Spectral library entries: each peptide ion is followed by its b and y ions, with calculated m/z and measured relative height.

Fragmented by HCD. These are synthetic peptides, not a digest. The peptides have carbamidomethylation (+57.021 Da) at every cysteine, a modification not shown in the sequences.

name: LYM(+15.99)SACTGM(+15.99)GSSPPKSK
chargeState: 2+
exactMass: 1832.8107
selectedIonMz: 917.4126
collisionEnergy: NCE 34
productMz: [147.113, 234.145, 277.155, 424.190, 459.293, 556.345, 582.259, 643.377, 730.409, 779.339, 787.431, 860.871, 934.466, 991.488, 1092.535, 1252.566, 1323.603, 1410.635]
y: [50, 80, 230, 190, 170, 999, 70, 180, 80, 90, 170, 50, 60, 190, 140, 230, 60, 180]
assignment: ["y1", "y2", "b2", "b3", "y4", "y5", "b5", "y6", "y7", "y15 2+", "y8", "y16 2+", "y9", "y10", "y11", "y12", "y13", "y14"]

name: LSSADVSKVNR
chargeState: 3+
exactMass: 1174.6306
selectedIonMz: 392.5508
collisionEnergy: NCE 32
productMz: [175.119, 201.123, 258.666, 289.162, 302.182, 351.716, 388.230, 409.230, 444.749, 488.265, 516.325, 531.781, 603.357, 702.426, 817.453, 888.490, 975.522]
y: [100, 80, 20, 90, 100, 140, 260, 180, 200, 230, 240, 220, 999, 340, 390, 180, 20]
assignment: ["y1", "b2", "y4 2+", "y2", "y5 2+", "y6 2+", "y3", "y7 2+", "y8 2+", "y9 2+", "y4", "y10 2+", "y5", "y6", "y7", "y8", "y9"]

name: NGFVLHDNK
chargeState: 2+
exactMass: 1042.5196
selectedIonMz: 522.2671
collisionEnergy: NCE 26
productMz: [147.113, 172.072, 261.156, 319.140, 363.201, 376.183, 418.208, 436.735, 465.246, 513.242, 531.293, 626.326, 668.352, 725.394, 783.378, 872.462, 897.421, 929.484]
y: [100, 380, 689, 949, 50, 200, 220, 230, 480, 579, 60, 839, 90, 999, 470, 240, 90, 100]
assignment: ["y1", "b2", "y2", "b3", "y6 2+", "y3", "b4", "y7 2+", "y8 2+", "y4", "b5", "y5", "b6", "y6", "b7", "y7", "b8", "y8"]

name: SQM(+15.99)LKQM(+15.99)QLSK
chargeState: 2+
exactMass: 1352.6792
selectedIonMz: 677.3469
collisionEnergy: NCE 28
productMz: [147.113, 216.098, 234.145, 347.229, 363.133, 476.217, 504.236, 569.802, 604.294, 622.323, 633.831, 750.381, 878.476, 991.560, 1007.465, 1120.549, 1138.596, 1207.581]
y: [380, 519, 999, 280, 509, 310, 160, 619, 160, 210, 100, 569, 679, 579, 130, 380, 290, 90]
assignment: ["y1", "b2", "y2", "y3", "b3", "b4", "b8 2+", "y9 2+", "b10 2+", "y5", "y10 2+", "y6", "y7", "y8", "b8", "b9", "y9", "b10"]

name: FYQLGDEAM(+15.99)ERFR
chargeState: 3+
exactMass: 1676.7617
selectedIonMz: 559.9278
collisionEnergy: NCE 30
productMz: [175.119, 311.139, 322.187, 413.205, 439.198, 477.727, 478.288, 535.240, 552.282, 563.751, 609.303, 620.293, 684.322, 765.854]
y: [78, 255, 22, 100, 211, 344, 33, 89, 11, 910, 22, 888, 999, 289]
assignment: ["y1", "b2", "y2", "y6 2+", "b3", "y7 2+", "y3", "y8 2+", "b4", "y9 2+", "b5", "y10 2+", "y11 2+", "y12 2+"]

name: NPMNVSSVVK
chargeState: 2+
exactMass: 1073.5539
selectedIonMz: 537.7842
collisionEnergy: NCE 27
productMz: [147.113, 212.103, 246.181, 343.143, 345.250, 432.236, 432.282, 457.186, 480.763, 519.314, 556.255, 618.382, 643.287, 732.425, 863.466, 960.518]
y: [210, 110, 120, 140, 20, 40, 60, 20, 999, 330, 20, 220, 10, 689, 350, 40]
assignment: ["y1", "b2", "y2", "b3", "y3", "y8 2+", "y4", "b4", "y9 2+", "y5", "b5", "y6", "b6", "y7", "y8", "y9"]

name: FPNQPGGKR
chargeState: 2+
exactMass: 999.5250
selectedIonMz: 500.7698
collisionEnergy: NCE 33
productMz: [175.119, 245.128, 359.171, 360.235, 378.709, 417.257, 427.236, 487.230, 514.310, 642.368, 756.411, 826.421, 853.464]
y: [220, 100, 60, 20, 70, 50, 699, 90, 999, 260, 539, 20, 140]
assignment: ["y1", "b2", "b3", "y3", "y7 2+", "y4", "y8 2+", "b4", "y5", "y6", "y7", "b8", "y8"]